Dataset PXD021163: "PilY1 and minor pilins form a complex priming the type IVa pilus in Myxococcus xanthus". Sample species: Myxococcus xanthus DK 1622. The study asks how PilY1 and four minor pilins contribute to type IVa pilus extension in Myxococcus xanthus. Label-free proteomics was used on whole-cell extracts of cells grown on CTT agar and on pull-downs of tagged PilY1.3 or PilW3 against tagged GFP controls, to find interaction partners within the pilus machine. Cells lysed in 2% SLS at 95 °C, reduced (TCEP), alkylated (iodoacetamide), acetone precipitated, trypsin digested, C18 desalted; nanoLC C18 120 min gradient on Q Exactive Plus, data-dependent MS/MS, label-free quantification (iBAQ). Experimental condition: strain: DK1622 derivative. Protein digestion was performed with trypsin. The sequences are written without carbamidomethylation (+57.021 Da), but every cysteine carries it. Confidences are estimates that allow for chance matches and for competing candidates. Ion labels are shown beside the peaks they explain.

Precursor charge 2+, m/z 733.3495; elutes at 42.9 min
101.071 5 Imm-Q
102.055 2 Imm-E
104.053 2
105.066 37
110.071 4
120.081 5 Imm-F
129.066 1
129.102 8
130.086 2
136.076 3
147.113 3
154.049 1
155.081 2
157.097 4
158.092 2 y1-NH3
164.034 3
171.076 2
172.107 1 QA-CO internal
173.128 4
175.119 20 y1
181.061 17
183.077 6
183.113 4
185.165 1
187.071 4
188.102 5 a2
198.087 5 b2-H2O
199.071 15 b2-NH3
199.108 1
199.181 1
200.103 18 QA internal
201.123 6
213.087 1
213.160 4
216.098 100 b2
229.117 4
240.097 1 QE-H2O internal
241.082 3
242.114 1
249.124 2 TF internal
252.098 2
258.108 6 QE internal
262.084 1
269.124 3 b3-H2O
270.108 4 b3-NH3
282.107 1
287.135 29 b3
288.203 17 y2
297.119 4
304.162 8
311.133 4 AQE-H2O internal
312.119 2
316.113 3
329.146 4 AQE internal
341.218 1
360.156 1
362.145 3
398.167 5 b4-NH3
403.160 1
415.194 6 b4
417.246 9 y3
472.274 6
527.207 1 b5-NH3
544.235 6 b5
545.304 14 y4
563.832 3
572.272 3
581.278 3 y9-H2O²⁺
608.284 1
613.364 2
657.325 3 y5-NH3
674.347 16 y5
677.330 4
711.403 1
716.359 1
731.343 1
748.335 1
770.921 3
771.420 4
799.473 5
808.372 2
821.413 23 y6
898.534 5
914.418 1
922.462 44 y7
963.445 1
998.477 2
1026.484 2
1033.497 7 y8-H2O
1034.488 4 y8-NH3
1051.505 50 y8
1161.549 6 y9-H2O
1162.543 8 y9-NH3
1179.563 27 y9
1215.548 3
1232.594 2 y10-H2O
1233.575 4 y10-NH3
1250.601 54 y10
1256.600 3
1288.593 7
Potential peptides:
* SQAQETFEQELR | confident
Mods: none | Elemental formula: C61H96N18O24 | Intensity explained: 71% | Backbone bonds with an ion: 10 of 11 | Order not fixed by the main ion series: S1-Q2